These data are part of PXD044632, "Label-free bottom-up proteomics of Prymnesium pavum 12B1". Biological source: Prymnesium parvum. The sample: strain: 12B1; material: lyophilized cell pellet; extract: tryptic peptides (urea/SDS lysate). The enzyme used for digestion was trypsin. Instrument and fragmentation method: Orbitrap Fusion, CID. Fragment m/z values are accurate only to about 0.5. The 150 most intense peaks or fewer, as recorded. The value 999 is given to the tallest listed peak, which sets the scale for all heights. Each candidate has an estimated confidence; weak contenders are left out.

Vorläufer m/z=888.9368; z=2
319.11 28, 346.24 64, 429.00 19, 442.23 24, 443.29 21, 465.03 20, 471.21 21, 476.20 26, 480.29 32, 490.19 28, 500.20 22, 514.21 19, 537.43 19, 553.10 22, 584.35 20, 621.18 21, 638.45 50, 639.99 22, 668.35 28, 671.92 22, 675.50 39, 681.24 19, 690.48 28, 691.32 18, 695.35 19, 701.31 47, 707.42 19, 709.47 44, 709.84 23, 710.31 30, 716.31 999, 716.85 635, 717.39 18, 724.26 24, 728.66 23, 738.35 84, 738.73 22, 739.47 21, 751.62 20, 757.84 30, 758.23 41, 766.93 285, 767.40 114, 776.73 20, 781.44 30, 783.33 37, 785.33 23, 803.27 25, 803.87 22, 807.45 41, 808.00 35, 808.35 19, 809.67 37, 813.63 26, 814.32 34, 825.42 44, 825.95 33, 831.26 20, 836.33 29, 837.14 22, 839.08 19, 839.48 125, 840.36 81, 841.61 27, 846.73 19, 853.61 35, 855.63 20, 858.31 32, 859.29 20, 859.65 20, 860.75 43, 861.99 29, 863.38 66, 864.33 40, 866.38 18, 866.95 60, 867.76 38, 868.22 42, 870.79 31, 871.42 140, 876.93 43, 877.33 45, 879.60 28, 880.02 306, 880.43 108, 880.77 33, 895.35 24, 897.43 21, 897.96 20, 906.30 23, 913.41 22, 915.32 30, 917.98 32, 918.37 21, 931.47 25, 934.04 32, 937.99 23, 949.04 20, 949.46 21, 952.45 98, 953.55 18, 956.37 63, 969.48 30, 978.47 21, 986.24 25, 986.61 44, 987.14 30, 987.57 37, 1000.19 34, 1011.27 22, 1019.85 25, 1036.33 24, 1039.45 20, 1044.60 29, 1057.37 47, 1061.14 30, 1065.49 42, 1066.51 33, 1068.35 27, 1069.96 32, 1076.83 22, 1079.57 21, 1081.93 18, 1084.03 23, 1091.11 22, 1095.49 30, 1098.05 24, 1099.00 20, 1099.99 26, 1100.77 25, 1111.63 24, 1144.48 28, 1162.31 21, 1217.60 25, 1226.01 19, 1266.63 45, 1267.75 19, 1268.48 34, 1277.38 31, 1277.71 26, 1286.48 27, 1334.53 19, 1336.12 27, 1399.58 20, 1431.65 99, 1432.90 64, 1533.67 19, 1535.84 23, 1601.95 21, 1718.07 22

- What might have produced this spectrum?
  MLTPGPDLGSVAFMNAR
Confidence: 0.99

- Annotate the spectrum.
  346.24 is b3, 500.20 is b5, 638.45 is y5, 709.47 is y6, 716.31 is y14²⁺, 766.93 is y15²⁺, 807.45 is b8-H2O, 825.42 is b8, 880.02 is prec-H2O²⁺, 952.45 is y9, 953.55 is y9 13C, 969.48 is b10, 1065.49 is y10, 1066.51 is y10 13C, 1277.71 is y12, 1431.65 is y14

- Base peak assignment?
  Ion: y14²⁺. m/z: 716.31. Corresponds to the last 14 residues (PGPDLGSVAFMNAR), charge 2+.

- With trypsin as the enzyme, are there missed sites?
  None present.